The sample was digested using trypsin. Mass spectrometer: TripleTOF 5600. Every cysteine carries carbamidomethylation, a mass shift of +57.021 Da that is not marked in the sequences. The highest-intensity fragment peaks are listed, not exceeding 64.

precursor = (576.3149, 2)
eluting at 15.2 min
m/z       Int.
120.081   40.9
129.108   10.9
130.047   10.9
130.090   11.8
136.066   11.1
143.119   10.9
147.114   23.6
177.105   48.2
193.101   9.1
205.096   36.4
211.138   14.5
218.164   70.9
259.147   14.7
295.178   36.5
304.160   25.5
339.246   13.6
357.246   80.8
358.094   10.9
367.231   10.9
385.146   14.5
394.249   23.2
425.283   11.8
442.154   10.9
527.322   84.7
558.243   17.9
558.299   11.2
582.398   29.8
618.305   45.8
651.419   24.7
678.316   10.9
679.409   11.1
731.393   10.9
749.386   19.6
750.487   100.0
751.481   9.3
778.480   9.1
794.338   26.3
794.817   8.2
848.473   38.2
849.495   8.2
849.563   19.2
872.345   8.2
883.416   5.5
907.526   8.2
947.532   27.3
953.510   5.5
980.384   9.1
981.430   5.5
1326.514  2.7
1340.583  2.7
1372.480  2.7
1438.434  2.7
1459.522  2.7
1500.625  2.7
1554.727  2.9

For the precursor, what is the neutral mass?
A neutral mass of 1150.615 Da follows from (m/z − 1.00728) × 2.

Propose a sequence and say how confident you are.
#1 GFVVS[+79.9663]PKPLK [99%]

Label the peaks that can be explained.
120.081 is imm(F), 147.114 is y1, 177.105 is a2, 205.096 is b2, 304.160 is b3, 357.246 is y3, 425.283 is y8-H3PO4^2, 527.322 is prec-H3PO4^2, 582.398 is y5, 651.419 is y6-H3PO4, 731.393 is y6-H2O, 749.386 is y6, 750.487 is y7-H3PO4, 848.473 is y7, 849.563 is y8-H3PO4, 907.526 is b9-H3PO4, 947.532 is y8